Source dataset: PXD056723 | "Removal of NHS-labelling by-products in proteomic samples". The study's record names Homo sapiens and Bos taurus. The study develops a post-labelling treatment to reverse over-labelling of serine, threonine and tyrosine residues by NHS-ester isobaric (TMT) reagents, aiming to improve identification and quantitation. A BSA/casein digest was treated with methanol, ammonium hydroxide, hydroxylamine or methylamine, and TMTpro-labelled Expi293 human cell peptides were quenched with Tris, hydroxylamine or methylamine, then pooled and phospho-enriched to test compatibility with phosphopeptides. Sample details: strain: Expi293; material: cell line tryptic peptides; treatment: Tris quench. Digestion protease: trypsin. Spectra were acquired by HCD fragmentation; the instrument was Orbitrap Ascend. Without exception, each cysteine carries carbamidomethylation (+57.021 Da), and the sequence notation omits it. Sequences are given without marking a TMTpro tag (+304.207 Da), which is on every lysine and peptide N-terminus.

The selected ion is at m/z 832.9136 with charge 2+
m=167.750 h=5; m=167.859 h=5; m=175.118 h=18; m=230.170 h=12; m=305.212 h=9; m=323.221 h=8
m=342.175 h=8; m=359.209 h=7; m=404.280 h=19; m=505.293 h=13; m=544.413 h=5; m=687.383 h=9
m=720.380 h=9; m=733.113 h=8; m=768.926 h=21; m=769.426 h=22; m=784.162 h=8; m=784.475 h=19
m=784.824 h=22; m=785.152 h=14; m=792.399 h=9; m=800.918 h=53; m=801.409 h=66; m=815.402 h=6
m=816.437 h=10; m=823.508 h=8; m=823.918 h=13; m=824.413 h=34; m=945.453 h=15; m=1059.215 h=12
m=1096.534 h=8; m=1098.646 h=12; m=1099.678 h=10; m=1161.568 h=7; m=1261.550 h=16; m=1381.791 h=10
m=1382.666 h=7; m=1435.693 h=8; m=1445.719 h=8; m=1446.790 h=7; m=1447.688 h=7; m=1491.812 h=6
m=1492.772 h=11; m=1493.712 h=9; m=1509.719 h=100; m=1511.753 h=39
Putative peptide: VGGSDEEASGIPSR
Estimated probability: 90%
Could also be: none in contention
Mods: only the fixed ones | Chemical formula: C62[13C]7H114N18[15N]2O27 | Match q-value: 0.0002 | Protein's organism: Homo sapiens | Observed mass: 1663.813 Da | Residues the ladder does not order: G2-D5, A8-I11, P12-S13
Labelled peaks: y1 175.118, tag ion 305.212, y3-NH3 342.175, y3 359.209, b1 404.280, y7 687.383, b5 720.380, y8 816.437, parent-H2O++ 823.918, parent-NH3++ 824.413, y9 945.453, y13 1261.550